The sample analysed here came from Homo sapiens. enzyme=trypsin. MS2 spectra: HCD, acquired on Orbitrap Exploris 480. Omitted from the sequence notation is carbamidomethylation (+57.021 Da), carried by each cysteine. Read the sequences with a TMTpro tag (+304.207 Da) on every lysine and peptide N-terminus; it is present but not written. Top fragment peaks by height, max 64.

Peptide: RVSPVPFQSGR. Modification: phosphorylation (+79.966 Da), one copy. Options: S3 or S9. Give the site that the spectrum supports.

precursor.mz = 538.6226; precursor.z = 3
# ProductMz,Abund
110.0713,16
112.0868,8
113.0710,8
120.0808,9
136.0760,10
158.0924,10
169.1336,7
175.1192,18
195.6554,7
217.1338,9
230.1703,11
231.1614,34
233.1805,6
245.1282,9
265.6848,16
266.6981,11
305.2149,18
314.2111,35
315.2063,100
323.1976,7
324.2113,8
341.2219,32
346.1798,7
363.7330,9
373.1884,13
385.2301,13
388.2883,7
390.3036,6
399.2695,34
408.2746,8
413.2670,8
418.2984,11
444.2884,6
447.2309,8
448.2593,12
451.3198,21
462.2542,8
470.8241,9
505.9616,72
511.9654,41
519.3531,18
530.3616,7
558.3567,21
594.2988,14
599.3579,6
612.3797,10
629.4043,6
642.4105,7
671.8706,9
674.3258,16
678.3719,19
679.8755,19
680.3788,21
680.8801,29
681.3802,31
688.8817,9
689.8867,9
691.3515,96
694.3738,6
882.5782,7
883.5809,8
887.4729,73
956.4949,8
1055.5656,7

Checked against y5 at 594.2988, y6 at 691.3515 and y8 at 887.4729: S3 fits, no fit for S9. The modification resides on S3; written in full, RVS(ph)PVPFQSGR.

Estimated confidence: 99%
Peak identities: 175.1192: y1, 447.2309: y4, 594.2988: y5, 691.3515: y6, 346.1798: y6^2, 887.4729: y8, 231.1614: b1^2, 462.2542: b5^2, 158.0924: y1-17, 674.3258: y6-17, 956.4949: y9-98, 1055.5656: y10-98, 629.4043: b3-98, 315.2063: b3-98^2, 363.7330: b4-98^2, 413.2670: b5-98^2, 599.3579: b8-98^2, 505.9616: precursor-98^3, 217.1338: int(PF-28), 245.1282: int(PF), 373.1884: int(PFQ), 112.0868: R-17 immonium, 120.0808: F immonium, 305.2149: cleaved tag